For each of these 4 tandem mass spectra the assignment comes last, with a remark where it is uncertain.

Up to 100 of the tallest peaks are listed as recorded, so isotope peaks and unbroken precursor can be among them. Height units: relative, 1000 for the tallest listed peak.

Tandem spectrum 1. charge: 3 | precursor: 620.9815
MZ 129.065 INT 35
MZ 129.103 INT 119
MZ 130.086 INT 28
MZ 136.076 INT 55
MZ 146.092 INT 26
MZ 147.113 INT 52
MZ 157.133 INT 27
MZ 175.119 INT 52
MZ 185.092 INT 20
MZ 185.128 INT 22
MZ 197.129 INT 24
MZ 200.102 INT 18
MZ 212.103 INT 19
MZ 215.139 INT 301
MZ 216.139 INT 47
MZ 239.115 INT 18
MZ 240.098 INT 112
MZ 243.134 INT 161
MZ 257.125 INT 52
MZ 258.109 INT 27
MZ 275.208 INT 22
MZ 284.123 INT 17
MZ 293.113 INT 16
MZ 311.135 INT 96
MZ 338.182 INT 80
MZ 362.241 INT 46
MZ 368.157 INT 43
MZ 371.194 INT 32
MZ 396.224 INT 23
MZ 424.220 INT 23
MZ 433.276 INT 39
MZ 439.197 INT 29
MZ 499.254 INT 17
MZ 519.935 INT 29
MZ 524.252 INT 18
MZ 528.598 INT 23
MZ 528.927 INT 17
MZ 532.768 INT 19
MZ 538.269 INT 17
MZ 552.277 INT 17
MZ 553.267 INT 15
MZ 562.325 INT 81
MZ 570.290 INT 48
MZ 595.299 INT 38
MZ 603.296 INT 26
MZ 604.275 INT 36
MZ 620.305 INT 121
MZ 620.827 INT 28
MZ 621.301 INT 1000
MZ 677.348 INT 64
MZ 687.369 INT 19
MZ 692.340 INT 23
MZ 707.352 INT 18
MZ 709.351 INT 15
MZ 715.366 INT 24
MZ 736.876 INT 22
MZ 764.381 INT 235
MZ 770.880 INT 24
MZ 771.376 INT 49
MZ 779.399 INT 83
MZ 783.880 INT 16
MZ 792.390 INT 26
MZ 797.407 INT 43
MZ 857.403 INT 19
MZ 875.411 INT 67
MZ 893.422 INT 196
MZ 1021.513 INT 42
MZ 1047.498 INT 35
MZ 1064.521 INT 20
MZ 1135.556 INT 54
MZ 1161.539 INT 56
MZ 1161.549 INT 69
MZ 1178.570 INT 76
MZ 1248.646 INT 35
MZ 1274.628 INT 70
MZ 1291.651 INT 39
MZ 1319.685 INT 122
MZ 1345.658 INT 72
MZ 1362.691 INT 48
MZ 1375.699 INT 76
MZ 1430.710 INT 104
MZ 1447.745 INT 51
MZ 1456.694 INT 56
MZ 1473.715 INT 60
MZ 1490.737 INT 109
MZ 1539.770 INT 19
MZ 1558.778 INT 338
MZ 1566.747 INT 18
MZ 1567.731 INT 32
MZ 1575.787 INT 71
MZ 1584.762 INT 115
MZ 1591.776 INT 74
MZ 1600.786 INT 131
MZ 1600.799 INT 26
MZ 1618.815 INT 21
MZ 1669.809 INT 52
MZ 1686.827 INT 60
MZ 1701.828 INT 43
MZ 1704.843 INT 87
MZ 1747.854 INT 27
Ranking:
1. LEQQALNK[Carbamyl]ESDEASKK | high
Mass error: +0.1 ppm
Organism: Enterobacter cloacae
Stretches of unproven order: none
Interpreted peaks: 215.139 is a2; 764.381 is y7; 893.422 is y8; 243.134 is b2; 1600.786 is y14-H2O; 129.103 is y1-H2O; 240.098 is int. EQ-H2O; 1490.737 is y13; 779.399 is b7-H2O; 562.325 is y5; 1178.570 is y10; 1345.658 is y12-NH3; 1274.628 is y11-NH3; 875.411 is y8-H2O; 677.348 is y6; 1473.715 is y13-NH3; 1161.539 is y10-NH3; 257.125 is int. QQ; 147.113 is y1; 1362.691 is y12; 570.290 is b5; 216.139 is int. SK; 362.241 is y3; 1291.651 is y11; 433.276 is y4; 1047.498 is y9-NH3; 371.194 is b3; 130.086 is y1-NH3; 157.133 is int. AL-CO; 258.109 is int. EQ; 1747.854 is y15; 275.208 is y2; 185.128 is int. AL; 736.876 is y13-H2O++; 1618.815 is y14; 1064.521 is y9; 532.768 is y9++; 200.102 is int. QA; 524.252 is y9-NH3++; 499.254 is b4; 552.277 is b5-H2O; 553.267 is b5-NH3

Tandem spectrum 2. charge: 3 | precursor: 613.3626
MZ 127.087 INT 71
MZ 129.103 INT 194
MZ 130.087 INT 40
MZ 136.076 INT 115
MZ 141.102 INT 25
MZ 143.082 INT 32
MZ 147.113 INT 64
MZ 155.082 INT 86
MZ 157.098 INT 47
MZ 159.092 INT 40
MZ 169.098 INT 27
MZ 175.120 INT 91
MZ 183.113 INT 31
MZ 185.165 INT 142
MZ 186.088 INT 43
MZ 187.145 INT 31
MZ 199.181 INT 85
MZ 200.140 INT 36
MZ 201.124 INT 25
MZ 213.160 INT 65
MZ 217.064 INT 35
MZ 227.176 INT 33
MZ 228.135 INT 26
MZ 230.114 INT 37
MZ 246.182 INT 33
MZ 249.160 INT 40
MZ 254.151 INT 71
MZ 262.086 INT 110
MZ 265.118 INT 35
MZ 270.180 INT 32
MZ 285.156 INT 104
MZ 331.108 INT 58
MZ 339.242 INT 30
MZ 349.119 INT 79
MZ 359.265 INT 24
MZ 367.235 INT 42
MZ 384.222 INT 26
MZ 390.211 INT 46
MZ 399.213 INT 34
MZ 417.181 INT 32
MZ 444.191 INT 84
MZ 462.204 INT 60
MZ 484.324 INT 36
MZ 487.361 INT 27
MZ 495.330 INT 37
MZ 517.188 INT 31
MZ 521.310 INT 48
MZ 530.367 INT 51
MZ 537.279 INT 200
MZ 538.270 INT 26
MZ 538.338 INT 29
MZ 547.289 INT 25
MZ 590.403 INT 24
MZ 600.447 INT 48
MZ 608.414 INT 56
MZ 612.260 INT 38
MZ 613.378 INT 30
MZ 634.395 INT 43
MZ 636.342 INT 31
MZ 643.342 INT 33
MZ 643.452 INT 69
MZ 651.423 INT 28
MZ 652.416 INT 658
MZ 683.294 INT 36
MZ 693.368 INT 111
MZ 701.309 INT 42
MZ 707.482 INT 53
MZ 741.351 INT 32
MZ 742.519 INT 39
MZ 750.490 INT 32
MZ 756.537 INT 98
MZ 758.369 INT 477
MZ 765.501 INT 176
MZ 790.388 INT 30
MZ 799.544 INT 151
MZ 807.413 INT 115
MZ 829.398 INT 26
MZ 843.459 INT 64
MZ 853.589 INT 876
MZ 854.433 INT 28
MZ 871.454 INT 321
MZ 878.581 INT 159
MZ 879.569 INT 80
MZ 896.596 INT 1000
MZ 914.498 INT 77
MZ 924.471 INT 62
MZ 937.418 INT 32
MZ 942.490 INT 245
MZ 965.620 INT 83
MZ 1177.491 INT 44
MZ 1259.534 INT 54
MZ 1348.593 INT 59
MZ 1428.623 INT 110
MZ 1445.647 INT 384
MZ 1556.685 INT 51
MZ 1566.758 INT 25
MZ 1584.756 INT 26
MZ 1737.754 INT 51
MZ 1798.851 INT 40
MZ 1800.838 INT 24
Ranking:
1. KITQGDDLAPGVLK[Carbamyl]IVK | high
Mass error: -0.7 ppm
Stretches of unproven order: K1-D6
Interpreted peaks: 896.596 is y8; 758.369 is b7; 871.454 is b8; 942.490 is b9; 129.103 is y1-H2O; 799.544 is y7; 879.569 is y8-NH3; 914.498 is a9; 254.151 is int. PGV; 643.452 is y5; 147.113 is y1; 843.459 is a8; 530.367 is y4; 367.235 is int. PGVL; 130.087 is y1-NH3; 742.519 is y6; 484.324 is y9++; 246.182 is y2; 643.342 is b6; 270.180 is int. GVL; 538.338 is int. PGVLK[Carbamyl]; 854.433 is b8-NH3; 651.423 is int. PGVLK[Carbamyl]I; 359.265 is y3

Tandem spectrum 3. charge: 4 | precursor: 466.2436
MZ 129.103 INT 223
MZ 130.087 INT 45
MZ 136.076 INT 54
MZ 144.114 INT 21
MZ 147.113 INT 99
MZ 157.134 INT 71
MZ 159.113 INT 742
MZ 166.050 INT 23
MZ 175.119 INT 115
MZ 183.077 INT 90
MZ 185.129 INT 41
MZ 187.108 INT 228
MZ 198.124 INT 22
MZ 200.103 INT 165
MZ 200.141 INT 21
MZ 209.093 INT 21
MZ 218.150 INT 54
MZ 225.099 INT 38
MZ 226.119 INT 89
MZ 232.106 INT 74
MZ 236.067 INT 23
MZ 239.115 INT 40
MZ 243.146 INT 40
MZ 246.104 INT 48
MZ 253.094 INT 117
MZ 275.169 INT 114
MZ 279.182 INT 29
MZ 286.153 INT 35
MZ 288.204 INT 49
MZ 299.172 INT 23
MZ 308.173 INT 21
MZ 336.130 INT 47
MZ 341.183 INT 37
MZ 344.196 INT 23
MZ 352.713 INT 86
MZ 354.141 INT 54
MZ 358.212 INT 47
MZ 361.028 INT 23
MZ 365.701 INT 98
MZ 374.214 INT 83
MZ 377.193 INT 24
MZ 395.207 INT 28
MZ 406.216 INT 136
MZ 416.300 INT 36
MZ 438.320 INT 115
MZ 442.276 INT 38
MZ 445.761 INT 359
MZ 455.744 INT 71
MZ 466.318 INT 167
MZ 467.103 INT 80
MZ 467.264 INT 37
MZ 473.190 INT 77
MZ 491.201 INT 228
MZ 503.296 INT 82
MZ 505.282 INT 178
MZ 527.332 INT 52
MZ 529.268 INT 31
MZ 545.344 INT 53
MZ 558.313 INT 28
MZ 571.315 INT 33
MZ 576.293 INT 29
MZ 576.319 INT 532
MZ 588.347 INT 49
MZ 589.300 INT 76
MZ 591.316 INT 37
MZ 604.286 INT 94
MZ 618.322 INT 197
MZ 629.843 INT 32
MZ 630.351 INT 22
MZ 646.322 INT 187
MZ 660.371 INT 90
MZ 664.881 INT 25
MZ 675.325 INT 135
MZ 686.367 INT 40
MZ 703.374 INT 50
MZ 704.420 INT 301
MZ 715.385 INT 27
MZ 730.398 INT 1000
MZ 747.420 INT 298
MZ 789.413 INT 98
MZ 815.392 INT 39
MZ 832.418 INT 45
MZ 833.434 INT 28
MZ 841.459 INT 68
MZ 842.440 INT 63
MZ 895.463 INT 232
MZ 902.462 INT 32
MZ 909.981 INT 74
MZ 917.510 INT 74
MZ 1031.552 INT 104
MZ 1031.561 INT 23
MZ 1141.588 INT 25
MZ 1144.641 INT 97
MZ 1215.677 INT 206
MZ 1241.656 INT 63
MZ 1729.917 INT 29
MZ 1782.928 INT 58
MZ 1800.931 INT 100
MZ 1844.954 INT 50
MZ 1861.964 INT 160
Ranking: unidentified

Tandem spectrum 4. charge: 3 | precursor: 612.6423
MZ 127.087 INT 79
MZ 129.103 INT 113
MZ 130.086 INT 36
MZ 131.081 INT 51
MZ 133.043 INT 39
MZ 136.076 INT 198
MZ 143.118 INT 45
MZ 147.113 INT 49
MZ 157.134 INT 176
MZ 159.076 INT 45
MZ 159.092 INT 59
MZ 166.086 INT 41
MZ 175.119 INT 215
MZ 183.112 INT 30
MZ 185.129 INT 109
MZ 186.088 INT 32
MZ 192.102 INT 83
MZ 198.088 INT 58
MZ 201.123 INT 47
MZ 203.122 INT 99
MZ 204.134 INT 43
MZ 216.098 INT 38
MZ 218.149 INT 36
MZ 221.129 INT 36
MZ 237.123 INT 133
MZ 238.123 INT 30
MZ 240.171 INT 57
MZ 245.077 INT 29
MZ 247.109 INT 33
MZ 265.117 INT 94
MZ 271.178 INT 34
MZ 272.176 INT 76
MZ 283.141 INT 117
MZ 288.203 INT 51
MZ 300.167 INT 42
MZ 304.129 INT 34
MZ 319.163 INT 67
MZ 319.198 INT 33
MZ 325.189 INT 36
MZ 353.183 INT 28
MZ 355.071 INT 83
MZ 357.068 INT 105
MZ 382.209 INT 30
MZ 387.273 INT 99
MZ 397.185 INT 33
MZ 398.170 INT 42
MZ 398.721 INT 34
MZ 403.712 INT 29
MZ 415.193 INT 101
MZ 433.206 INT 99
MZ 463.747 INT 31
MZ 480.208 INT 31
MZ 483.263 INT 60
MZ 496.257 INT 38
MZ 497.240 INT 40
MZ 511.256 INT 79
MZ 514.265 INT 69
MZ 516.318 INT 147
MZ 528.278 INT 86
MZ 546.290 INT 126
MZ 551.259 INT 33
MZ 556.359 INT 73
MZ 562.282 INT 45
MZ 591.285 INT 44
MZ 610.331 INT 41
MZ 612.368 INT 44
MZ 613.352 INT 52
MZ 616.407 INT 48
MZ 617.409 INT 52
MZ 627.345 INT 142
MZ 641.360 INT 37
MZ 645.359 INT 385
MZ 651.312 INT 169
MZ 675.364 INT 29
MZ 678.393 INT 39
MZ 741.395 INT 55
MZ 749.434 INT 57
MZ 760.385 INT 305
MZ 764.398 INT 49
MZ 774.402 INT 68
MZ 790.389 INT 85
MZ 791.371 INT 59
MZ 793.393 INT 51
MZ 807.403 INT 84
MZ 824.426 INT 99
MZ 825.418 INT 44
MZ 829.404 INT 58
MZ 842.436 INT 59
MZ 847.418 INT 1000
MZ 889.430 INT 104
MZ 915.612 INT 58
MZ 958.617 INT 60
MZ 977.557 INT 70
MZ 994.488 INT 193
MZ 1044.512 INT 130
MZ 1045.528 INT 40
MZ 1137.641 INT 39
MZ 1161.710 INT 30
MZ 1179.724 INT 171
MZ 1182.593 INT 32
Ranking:
1. QK[Carbamyl]VDLNTFSDEEVLR | low
2. [Carbamyl]-QKVDLNTFSDEEVLR | very low
The site of the modification is ambiguous.
Interpreted peaks, taking the likeliest candidate: 847.418 is y7; 645.359 is y5; 760.385 is y6; 175.119 is y1; 994.488 is y8; 516.318 is y4; 627.345 is b5; 283.141 is b2-NH3; 387.273 is y3; 824.426 is b7-H2O; 272.176 is a2; 514.265 is b4; 842.436 is b7; 198.088 is int. NT-H2O; 829.404 is y7-H2O; 741.395 is b6; 288.203 is y2; 825.418 is b7-NH3; 300.167 is b2; 497.240 is b4-NH3; 216.098 is int. NT; 496.257 is b4-H2O; 271.178 is y2-NH3; 382.209 is b3-NH3; 245.077 is int. DE

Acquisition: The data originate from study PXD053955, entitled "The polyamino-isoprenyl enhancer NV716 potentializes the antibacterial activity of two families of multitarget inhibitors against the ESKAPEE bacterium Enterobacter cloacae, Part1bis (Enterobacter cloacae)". organism=Enterobacter cloacae. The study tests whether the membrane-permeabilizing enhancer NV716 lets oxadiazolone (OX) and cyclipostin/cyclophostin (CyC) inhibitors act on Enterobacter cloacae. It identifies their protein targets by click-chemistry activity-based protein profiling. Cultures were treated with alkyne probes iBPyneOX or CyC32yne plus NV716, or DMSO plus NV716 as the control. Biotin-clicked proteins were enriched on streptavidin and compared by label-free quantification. Proteolysis: trypsin. What were the spectra measured on? Q Exactive Plus. The peak lists were processed by MaxQuant, which moves fragments of known charge to their 1+ m/z.